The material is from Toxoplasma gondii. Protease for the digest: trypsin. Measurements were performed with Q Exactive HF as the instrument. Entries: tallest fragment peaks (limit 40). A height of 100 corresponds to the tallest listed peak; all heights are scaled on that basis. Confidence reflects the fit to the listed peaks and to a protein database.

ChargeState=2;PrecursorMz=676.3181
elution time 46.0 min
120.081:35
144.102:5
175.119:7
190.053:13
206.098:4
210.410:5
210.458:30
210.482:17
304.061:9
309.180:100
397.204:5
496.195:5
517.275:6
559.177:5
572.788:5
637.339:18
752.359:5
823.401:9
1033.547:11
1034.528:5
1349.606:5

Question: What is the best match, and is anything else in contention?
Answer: (+42.01)-M(+15.99)EPLADPLHDR
How sure: confident, 99%

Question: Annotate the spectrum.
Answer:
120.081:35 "none"
144.102:5 "none"
175.119:7 "y1+"
190.053:13 "b1+"
206.098:4 "none"
210.410:5 "none"
210.458:30 "none"
210.482:17 "none"
304.061:9 "none"
309.180:100 "none"
397.204:5 "none"
496.195:5 "none"
517.275:6 "y9++"
559.177:5 "none"
572.788:5 "y10-H2O++"
637.339:18 "y5+"
752.359:5 "y6+"
823.401:9 "y7+"
1033.547:11 "y9+"
1034.528:5 "none"
1349.606:5 "none"

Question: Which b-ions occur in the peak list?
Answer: b1.